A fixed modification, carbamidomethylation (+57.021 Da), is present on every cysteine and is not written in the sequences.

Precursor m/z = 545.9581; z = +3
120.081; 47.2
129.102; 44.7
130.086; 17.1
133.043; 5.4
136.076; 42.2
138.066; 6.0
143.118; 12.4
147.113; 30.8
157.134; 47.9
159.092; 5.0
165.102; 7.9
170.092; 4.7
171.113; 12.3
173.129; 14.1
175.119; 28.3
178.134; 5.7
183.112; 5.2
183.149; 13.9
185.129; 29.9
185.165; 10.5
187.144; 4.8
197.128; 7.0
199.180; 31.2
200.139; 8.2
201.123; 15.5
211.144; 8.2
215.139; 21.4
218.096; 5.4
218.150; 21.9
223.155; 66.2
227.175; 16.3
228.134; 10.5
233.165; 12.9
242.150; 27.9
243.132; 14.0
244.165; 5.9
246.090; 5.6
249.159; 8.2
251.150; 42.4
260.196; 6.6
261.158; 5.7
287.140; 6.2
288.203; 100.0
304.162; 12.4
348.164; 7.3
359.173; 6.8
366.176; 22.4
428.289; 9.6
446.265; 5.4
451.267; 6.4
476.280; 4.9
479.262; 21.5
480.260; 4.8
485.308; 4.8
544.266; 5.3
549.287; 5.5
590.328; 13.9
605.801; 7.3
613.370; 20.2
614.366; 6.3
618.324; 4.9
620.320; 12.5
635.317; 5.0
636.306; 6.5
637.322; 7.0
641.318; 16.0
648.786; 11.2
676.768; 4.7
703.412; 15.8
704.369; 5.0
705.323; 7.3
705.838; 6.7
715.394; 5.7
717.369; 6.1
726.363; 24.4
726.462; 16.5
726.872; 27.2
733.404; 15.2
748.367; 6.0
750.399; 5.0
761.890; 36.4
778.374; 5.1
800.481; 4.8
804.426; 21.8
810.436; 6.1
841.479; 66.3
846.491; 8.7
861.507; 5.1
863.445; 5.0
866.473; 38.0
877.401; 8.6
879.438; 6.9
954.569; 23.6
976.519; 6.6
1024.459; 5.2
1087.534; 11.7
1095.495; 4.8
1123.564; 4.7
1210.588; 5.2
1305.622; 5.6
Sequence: IAGLASGLDTGETPIAK with a sodium ion in place of a proton (+21.982 Da); the site is not settled
Conf.: good, 90%
Observed mass: 1634.852 Da
Assigned peaks: y1-H2O (129.102) | y1-NH3 (130.086) | y1 (147.113) | a2 (157.134) | b2 (185.129) | y2-H2O (200.139) | y2-NH3 (201.123) | y2 (218.150) | b3 (242.150) | y4 (428.289) | y12^2+ (605.801) | y13^2+ (641.318) | y7 (715.394) | y15-H2O^2+ (717.369) | y16^2+ (761.890) | y11 (1123.564) | y12 (1210.588) | b14 (1305.622)

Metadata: The sample comes from Nasonia vitripennis. The protein sample was treated with trypsin for digestion. Data acquired on Q Exactive HF.